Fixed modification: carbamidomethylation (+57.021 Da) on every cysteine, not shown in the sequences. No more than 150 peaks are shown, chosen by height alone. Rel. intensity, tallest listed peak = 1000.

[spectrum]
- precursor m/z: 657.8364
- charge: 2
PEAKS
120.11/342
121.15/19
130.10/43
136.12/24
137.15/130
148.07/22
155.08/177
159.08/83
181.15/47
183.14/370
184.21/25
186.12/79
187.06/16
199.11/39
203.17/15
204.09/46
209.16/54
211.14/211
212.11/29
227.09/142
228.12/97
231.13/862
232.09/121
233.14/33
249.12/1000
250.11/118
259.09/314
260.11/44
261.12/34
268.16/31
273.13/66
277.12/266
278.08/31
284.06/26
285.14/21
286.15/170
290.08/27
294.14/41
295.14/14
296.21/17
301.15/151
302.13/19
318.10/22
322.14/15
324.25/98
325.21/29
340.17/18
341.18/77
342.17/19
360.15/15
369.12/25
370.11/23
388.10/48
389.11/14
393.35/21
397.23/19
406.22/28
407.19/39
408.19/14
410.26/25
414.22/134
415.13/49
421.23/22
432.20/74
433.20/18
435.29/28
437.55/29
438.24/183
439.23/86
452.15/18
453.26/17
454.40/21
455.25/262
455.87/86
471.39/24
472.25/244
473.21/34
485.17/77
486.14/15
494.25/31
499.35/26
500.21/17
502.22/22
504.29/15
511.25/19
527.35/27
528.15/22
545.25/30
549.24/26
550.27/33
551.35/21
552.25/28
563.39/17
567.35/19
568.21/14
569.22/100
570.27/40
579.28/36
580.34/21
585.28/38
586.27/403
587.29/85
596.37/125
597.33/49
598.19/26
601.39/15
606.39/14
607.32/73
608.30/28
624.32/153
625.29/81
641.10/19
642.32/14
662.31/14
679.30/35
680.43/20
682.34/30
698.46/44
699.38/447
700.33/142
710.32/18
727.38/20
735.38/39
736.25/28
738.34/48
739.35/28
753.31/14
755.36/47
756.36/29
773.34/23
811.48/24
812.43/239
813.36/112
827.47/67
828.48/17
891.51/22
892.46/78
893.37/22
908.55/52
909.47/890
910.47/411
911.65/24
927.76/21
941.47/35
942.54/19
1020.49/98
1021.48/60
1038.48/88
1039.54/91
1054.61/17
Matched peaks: 155.08 y1; 286.15 y2; 472.25 y3; 586.27 y4; 699.38 y5; 812.43 y6; 909.47 y7; 1038.48 y8; 277.12 b2; 406.22 b3; 137.15 y1-H2O; 268.16 y2-H2O; 569.22 y4-NH3; 682.34 y5-NH3; 892.46 y7-NH3; 1020.49 y8-H2O; 259.09 b2-H2O; 388.10 b3-H2O; 485.17 b4-H2O; 249.12 a2; 455.25 y3-NH3 or y7++; 120.11 immonium F; 159.08 immonium W; 389.11 b3-H2O isotope; 473.21 y3 isotope; 486.14 b4-H2O isotope; 570.27 y4-NH3 isotope; 587.29 y4 isotope; 700.33 y5 isotope; 813.36 y6 isotope; 893.37 y7-NH3 isotope; 910.47 y7 isotope
First choice: EFEPLLNWMK(+8.01) [99%]
Modifications: a heavy SILAC label on K10
Molecular formula: C56[13C]6H91N11[15N]2O16S
Calculated monoisotopic mass: 1313.6569 Da
Error: +1.0 ppm
Explained intensity: 51%
Bond coverage: 8 of 9
Source protein: Endoplasmin (HSP90B1, P14625)
Taxon: Homo sapiens
Stretches of unproven order: E1-F2

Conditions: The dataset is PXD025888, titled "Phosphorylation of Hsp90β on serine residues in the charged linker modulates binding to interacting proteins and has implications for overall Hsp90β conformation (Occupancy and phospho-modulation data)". This sample is of Homo sapiens origin. The data come from Orbitrap Fusion. Fragment tolerance: 0.5 m/z.